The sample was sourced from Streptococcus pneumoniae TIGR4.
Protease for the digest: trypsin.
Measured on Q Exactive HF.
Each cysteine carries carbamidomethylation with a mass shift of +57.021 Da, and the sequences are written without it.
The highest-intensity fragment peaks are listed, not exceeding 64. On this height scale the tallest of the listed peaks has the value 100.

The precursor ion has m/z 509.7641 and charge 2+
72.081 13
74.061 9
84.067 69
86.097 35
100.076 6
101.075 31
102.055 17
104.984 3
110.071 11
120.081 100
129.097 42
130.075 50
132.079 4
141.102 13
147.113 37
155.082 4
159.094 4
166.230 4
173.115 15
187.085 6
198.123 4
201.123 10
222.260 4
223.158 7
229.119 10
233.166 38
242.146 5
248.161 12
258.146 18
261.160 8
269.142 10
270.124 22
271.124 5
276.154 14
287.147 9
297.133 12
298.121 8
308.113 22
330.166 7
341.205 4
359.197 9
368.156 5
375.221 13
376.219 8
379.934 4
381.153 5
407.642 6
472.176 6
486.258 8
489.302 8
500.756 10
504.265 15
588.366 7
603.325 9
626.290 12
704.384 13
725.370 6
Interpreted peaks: 147.113: y1 +K, 276.154: y2 +E, 375.221: y3 +V, 504.265: y4 +E, 603.325: y5 +V, 704.384: y6 +T, 258.146: y2-H2O, 486.258: y4-H2O, 297.133: b2-H2O, 298.121: b2-NH3, 626.290: b5-H2O, 725.370: b6-H2O, 287.147: a2, 500.756: parent-H2O^2+, 330.166: internal-TVE, 72.081: immonium V, 74.061: immonium T, 102.055: immonium E, 159.094: immonium W
Proposed sequence: QWTVEVEK
Confidence in the match: 0.99
Mods: none
Error: +0.5 ppm
Protein match: Cell wall surface anchor family protein (SP_0462, A0A0H2UNT6)
Protein positions: 116-123
Order not shown by the fragments: Q1-W2